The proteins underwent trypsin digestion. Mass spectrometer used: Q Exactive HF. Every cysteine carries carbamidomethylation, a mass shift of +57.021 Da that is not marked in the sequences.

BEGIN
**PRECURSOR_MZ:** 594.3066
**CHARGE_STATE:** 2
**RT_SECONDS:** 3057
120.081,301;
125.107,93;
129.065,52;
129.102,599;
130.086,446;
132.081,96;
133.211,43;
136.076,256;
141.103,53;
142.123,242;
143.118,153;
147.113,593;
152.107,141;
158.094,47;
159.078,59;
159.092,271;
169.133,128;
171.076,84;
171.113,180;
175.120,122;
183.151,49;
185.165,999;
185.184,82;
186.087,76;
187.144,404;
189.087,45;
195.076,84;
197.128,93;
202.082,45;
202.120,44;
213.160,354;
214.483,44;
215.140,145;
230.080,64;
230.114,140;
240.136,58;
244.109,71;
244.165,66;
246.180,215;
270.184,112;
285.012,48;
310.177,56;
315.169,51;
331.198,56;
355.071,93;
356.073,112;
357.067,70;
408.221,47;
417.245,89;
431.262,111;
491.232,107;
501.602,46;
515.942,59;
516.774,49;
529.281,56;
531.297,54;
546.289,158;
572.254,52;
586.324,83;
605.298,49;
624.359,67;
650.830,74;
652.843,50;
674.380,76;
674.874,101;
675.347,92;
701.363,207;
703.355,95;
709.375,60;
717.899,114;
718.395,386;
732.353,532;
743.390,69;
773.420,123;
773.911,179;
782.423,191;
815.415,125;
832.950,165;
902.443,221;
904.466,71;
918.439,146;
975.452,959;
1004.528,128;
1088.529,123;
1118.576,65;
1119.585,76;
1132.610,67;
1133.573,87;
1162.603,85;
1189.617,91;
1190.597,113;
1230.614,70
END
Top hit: VLGWGEENGVK 99%
Mods: none | Cleavages seen: 8 of 10 | Order taken from the database: G5-E6, N8-G9
What each peak is: [(147.113, "y1"), (246.180, "y2"), (417.245, "y4"), (546.289, "y5"), (732.353, "y7"), (918.439, "y8"), (975.452, "y9"), (1088.529, "y10"), (213.160, "b2"), (270.184, "b3"), (129.102, "y1-H2O"), (130.086, "y1-NH3"), (185.165, "a2"), (159.092, "imm(W)")]